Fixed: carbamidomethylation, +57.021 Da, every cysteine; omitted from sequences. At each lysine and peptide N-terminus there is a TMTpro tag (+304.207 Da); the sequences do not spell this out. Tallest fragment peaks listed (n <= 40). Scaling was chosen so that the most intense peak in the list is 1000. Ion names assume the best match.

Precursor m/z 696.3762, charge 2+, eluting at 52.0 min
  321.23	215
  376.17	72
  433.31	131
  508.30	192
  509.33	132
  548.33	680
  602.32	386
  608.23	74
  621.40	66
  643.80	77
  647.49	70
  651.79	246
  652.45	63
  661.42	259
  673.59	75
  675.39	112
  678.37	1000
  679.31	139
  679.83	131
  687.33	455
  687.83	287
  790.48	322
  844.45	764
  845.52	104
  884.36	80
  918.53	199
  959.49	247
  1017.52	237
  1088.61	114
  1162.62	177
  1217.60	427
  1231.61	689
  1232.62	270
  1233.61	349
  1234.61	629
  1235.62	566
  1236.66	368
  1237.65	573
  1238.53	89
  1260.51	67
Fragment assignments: 602.32 -> y5+; 844.45 -> y7+ +LE; 959.49 -> y8+ +D; 433.31 -> b1+ +Q; 548.33 -> b2+ +D; 661.42 -> b3+ +L; 790.48 -> b4+ +E; 918.53 -> b5+ +Q; 1017.52 -> b6+ +V; 1088.61 -> b7+ +A; 1217.60 -> b8+ +E; 687.33 -> precursor-H2O++; 845.52 -> y7+ 13C
First choice: QDLEQVAER
Posterior probability: 0.99
Mass error: +0.1 ppm; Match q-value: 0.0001; Protein: cAMP-binding proteins-catabolite gene activator and regulatory subunit of cAMP-dependent protein kinase (KY5_5379, A0A291QFU9); Location: 193-201; Observed mass: 1390.738 Da; Residues whose order the peaks leave open: none

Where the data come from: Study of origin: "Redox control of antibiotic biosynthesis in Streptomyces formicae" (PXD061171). Species of origin: Streptomyces formicae. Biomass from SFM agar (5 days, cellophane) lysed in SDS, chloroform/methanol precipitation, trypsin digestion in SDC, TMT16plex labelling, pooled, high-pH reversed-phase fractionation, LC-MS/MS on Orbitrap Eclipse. Sample conditions: material: whole-cell biomass; medium: SFM agar; time: 5 days growth. Protein digestion was performed with trypsin. Run on Orbitrap Eclipse, fragmented with CID. Fragment masses are of low resolution, good to about 0.5 m/z.